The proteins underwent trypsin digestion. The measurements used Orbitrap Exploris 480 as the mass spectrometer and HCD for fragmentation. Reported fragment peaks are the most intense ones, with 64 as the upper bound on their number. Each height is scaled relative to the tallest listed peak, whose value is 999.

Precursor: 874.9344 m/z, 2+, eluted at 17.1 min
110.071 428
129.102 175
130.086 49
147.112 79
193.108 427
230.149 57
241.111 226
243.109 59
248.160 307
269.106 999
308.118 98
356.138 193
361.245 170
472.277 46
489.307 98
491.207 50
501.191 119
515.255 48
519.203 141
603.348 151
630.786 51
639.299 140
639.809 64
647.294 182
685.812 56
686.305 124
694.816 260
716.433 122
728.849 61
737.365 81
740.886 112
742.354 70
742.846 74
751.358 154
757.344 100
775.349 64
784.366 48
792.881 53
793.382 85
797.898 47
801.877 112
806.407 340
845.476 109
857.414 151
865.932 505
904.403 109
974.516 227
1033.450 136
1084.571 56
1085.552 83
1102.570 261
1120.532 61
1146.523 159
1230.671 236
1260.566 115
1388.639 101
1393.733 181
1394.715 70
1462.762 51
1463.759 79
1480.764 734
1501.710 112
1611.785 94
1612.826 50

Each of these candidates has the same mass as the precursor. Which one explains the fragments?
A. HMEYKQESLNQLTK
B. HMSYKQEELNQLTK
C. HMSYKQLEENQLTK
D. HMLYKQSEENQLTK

Result: B, HMSYKQEELNQLTK. Matched b and y ions per candidate: 20 for A, 30 for B, 26 for C and 18 for D.

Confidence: 99%
Matched peaks: 110.071 -> Imm-H, 129.102 -> y1-H2O, 130.086 -> y1-NH3, 147.112 -> y1, 230.149 -> y2-H2O, 241.111 -> a2, 243.109 -> int. NQ, 248.160 -> y2, 269.106 -> b2, 356.138 -> b3, 361.245 -> y3, 472.277 -> y4-NH3, 489.307 -> y4, 491.207 -> a4, 501.191 -> b4-H2O, 519.203 -> b4, 603.348 -> y5, 630.786 -> b10^2+, 647.294 -> b5, 685.812 -> b11-H2O^2+, 686.305 -> b11-NH3^2+, 694.816 -> b11^2+, 716.433 -> y6, 740.886 -> y12^2+, 742.354 -> b12-H2O^2+, 742.846 -> b12-NH3^2+, 751.358 -> b12^2+, 757.344 -> b6-H2O, 775.349 -> b6, 792.881 -> b13-H2O^2+, 793.382 -> b13-H2O^2+ 13C, 797.898 -> y13-NH3^2+, 801.877 -> b13^2+, 806.407 -> y13^2+, 845.476 -> y7, 865.932 -> prec-H2O^2+, 904.403 -> b7, 974.516 -> y8, 1033.450 -> b8, 1084.571 -> y9-H2O, 1085.552 -> y9-NH3, 1102.570 -> y9, 1146.523 -> b9, 1230.671 -> y10, 1260.566 -> b10, 1388.639 -> b11, 1393.733 -> y11, 1462.762 -> y12-H2O, 1463.759 -> y12-H2O 13C, 1480.764 -> y12, 1501.710 -> b12, 1611.785 -> y13